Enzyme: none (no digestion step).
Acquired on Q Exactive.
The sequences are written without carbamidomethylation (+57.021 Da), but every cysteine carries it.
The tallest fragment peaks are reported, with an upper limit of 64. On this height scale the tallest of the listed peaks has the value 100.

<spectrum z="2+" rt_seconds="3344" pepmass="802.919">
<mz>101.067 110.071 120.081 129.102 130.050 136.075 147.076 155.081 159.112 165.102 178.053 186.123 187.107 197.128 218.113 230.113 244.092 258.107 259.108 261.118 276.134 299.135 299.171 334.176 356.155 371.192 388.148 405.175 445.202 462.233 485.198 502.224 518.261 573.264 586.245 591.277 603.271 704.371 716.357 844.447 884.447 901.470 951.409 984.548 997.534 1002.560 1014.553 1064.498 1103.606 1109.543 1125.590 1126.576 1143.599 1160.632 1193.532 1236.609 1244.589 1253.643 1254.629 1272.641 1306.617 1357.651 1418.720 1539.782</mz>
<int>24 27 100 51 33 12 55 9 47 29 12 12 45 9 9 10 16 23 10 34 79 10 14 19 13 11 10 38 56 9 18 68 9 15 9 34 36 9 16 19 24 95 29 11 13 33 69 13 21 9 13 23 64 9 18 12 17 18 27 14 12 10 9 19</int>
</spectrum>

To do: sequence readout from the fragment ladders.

Neutral mass 1603.823 Da (precursor m/z 802.919, 2+).

Here is the y series, read from the C-terminus and starting from water plus a proton (19.018):
y1 147.076: +128.058 = Q
y2 261.118: +114.042 = N
y4 445.202: +184.084 = tentatively P + S, order unknown
y5 502.224: +57.022 = G
y6 603.271: +101.047 = T
y7 716.357: +113.086 = L/I
y8 844.447: +128.090 = K
y9 901.470: +57.023 = G
y10 1014.553: +113.083 = L/I
y11 1143.599: +129.046 = E
y13 1418.720: +275.121 = tentatively F + Q, or K + M(+15.99), order unknown
From the last y ion to the whole peptide (MH+): 186.11 = tentatively S + V, order unknown

The b ladder begins at 1.007 (a proton) and is read from the N-terminus:
b2 187.107: +186.100 = tentatively S + V, order unknown
b3 334.176: +147.069 = F
b4 462.233: +128.057 = Q
b5 591.277: +129.044 = E
b? 1002.560: +411.283 = a gap of unknown composition
b? 1103.606: +101.046 = T
b? 1160.632: +57.026 = G

So far the sequence reads [gap 186.100]FQELGKLTG[gap 184.084]NQ, with masses in place of the unread parts. L = Leu or Ile.

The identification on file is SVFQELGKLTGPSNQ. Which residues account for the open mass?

186.100 = SV (calculated 186.100)
184.084 = PS (calculated 184.085)
The whole peptide comes to 1603.821 Da, against 1603.823 measured.

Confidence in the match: 0.99
Peak annotations:
120.081 → imm(F)
130.050 → y1-NH3
147.076 → y1
155.081 → internal GP
159.112 → a2
186.123 → internal GK
187.107 → b2
230.113 → internal QE-CO
244.092 → y2-NH3
258.107 → internal QE
261.118 → y2
276.134 → internal FQ
299.135 → internal PSN
334.176 → b3
356.155 → internal GPSN
371.192 → internal QEL
405.175 → internal FQE
445.202 → y4
462.233 → b4
485.198 → y5-NH3
502.224 → y5
518.261 → internal FQEL
573.264 → b5-H2O
586.245 → y6-NH3
591.277 → b5
603.271 → y6
716.357 → y7
844.447 → y8
884.447 → y9-NH3
901.470 → y9
984.548 → b9-H2O
997.534 → y10-NH3
1002.560 → b9
1014.553 → y10
1103.606 → b10
1125.590 → y11-H2O
1126.576 → y11-NH3
1143.599 → y11
1160.632 → b11
1253.643 → y12-H2O
1254.629 → y12-NH3
1418.720 → y13